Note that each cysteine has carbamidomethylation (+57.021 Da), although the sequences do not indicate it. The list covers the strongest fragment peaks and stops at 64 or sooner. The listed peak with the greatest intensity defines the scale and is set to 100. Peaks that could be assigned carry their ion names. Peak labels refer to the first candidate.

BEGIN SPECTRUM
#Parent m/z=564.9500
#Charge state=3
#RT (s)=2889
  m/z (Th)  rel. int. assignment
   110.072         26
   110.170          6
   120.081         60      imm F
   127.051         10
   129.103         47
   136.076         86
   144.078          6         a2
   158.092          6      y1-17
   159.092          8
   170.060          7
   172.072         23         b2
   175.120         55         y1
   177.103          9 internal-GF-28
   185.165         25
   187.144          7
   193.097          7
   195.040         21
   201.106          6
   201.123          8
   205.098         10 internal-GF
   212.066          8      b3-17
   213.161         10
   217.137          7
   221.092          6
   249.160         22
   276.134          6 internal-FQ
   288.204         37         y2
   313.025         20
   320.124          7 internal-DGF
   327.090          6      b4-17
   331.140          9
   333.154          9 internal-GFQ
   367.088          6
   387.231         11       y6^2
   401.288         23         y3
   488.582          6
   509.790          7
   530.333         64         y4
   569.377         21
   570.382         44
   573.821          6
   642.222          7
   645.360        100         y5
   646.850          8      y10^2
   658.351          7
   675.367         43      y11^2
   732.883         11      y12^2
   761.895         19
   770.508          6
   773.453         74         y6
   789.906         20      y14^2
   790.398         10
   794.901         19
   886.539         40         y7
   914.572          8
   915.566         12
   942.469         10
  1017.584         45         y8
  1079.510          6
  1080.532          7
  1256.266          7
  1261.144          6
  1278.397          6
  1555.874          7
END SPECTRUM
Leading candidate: NGGDGFQMIKDELLR
Match probability: 99%
Mods: none | Chemical formula: C72H117N21O24S | Calculated mass: 1691.8301 Da | Mass error: -1.1 ppm | Intensity explained: 55% | Stretches of unproven order: F6-Q7

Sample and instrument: Taxon: Homo sapiens. Fragmentation mode: HCD.